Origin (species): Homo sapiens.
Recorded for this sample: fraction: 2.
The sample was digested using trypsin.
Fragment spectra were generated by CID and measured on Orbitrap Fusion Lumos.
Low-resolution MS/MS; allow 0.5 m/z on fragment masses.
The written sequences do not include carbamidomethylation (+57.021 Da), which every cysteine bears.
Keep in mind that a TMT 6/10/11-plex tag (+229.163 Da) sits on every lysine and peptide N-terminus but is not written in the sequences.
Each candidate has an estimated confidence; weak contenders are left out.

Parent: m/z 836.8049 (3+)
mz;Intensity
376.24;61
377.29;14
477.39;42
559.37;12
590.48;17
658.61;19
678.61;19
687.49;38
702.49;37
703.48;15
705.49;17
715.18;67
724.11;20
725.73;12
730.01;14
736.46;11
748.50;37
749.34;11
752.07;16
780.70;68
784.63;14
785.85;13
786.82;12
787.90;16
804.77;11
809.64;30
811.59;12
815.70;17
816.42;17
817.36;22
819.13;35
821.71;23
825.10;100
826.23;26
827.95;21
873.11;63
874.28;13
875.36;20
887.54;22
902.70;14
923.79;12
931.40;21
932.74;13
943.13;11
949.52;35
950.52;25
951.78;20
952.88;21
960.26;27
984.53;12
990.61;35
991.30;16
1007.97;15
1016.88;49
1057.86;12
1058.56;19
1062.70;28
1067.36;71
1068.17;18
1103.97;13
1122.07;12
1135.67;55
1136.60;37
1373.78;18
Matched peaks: 376.24 (y1 +K), 477.39 (y2 +T), 590.48 (y3 +L), 705.49 (y4 +D), 949.52 (y6 +DE), 1062.70 (y7 +L), 1373.78 (y10 +PTL), 687.49 (y10^2), 811.59 (y12^2 +TM(ox)), 875.36 (y13^2 +Q), 702.49 (b4), 887.54 (b6 +GQ), 1135.67 (b8 +TM(ox)), 724.11 (b11^2 +PTL), 780.70 (b12^2 +L), 902.70 (b14^2 +DE), 960.26 (b15^2 +D), 1016.88 (b16^2 +L), 1067.36 (b17^2 +T), 752.07 (y11-18^2), 658.61 (b10-18^2), 715.18 (b11-18^2), 703.48 (b4 isotope), 950.52 (y6 isotope), 1136.60 (b8 isotope)
Possible peptides:
  FLLVGQTM(ox)PTLLDEDLTK | high
Modifications: oxidation on M8
Chemical formula: C108[13C]8H192N22[15N]2O34S
Monoisotopic mass: 2507.3963 Da
Precursor mass error: -1.3 ppm
Share of listed intensity explained: 51%
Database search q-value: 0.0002
Order not fixed by the main ion series: F1-V4, T7-M8, P9-L11, D13-E14